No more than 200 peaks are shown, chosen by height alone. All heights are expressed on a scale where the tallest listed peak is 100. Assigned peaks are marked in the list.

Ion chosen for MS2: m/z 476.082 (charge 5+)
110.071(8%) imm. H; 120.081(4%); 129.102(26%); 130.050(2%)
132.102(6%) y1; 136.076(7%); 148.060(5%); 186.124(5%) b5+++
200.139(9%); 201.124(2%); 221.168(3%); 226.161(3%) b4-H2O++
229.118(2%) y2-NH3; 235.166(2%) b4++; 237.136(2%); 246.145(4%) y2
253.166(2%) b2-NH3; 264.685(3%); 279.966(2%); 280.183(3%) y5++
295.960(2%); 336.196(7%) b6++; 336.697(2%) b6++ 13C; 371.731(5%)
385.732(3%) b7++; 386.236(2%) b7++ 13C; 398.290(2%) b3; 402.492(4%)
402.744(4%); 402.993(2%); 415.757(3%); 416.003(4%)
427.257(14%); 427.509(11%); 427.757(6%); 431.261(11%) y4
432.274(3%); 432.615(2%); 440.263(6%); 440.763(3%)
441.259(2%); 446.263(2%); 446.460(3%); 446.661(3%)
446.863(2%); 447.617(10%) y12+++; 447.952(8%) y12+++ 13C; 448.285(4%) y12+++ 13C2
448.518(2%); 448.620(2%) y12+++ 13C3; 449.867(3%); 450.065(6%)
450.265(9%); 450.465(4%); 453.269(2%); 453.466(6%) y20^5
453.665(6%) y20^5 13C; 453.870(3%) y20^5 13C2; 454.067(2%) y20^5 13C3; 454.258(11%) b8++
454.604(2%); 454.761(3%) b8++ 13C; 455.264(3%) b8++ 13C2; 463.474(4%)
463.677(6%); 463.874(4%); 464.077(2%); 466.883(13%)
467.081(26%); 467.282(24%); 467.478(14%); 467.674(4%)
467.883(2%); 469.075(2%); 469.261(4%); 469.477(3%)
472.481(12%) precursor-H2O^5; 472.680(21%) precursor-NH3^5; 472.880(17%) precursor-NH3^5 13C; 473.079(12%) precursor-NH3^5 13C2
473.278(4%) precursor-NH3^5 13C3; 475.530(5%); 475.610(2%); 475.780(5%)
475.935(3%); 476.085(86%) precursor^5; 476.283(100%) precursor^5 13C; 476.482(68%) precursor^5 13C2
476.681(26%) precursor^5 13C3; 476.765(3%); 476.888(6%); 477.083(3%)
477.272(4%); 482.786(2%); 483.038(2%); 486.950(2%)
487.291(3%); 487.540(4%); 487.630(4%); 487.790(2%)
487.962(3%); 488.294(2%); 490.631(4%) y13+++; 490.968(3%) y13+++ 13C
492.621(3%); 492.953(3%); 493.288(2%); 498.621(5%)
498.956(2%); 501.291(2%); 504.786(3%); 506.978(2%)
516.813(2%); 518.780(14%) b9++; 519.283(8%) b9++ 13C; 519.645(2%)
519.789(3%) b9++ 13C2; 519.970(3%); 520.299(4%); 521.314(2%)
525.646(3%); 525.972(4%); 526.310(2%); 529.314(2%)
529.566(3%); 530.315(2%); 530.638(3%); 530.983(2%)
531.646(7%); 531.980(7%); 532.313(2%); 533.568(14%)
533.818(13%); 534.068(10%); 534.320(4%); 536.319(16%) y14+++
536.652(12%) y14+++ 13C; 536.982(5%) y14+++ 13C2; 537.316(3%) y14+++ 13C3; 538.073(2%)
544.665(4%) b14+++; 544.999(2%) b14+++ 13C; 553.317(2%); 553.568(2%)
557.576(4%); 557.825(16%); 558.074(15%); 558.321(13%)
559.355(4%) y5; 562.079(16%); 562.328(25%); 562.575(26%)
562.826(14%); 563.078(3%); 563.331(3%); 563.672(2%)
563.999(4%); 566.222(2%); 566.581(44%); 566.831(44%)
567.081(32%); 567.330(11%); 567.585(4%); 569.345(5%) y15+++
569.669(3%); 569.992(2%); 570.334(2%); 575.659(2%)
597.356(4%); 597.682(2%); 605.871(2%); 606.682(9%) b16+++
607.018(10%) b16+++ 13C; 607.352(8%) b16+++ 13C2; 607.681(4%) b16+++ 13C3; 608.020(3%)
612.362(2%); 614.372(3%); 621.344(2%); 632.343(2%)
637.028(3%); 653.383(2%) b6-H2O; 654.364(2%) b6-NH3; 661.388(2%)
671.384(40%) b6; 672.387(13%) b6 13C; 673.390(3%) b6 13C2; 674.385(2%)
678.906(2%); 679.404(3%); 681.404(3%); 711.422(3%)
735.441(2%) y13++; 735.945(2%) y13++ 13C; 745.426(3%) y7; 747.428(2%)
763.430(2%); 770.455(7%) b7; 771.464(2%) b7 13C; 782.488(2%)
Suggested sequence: IRKASDVHEVRKVLGEKGKNI
Estimated confidence: very strong, 99%
Next best: n/a
Explained intensity: 45%; Backbone bonds with an ion: 13 of 20; Measured neutral mass: 2375.374 Da; Order not shown by the fragments: R2-K3, V10-L14, G15-E16, G18-K19

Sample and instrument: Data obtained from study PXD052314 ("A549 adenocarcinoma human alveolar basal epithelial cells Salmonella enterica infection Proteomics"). Species listed for the study: Escherichia coli and Homo sapiens. Recorded for this sample: strain: A549; material: cells. Digestion protocol: none (no protease). Note that the data were acquired on Orbitrap Exploris 480 with HCD fragmentation.